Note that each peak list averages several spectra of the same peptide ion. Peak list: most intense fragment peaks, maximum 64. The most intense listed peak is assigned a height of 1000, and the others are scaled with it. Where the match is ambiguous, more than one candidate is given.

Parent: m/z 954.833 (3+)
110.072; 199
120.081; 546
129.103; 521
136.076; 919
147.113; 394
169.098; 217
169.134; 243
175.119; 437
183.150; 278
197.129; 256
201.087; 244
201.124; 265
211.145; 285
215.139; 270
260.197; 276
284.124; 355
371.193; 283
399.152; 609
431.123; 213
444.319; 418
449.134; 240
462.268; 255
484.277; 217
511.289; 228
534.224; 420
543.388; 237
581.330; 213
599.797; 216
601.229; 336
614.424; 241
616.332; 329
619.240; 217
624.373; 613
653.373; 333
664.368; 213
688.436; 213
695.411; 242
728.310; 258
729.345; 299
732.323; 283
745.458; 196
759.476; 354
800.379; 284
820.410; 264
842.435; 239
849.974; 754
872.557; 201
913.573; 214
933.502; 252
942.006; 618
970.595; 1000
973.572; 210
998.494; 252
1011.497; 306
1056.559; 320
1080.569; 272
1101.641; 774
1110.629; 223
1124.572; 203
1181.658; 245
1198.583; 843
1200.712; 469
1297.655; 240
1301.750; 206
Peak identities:
y10+ 970.595
y11+ 1101.641
y1-H2O+ 129.103
y12+ 1200.712
y4+ 444.319
y1+ 147.113
b6-H2O+ 601.229
internal DALA 371.193
b7+ 732.323
y2+ 260.197
b2+ 201.087
y6+ 614.424
b4+ 449.134
y5+ 543.388
b6+ 619.240
y9+ 913.573
b4-H2O+ 431.123
Possible identities:
* EAC[+47.9847]PLGLAPTSSTTATLVMGDALAVALLK [very likely]
Molecular formula: C123H212N30O43S2 | Calculated mass: 2861.4766 Da | Share of listed intensity explained: 29% | Source protein: Arabinose 5-phosphate isomerase KdsD (kdsD, P45395) | Position in protein: 152-180 | Taxon: Escherichia coli

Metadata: Taxonomy: Escherichia coli. Fragmentation mode: HCD.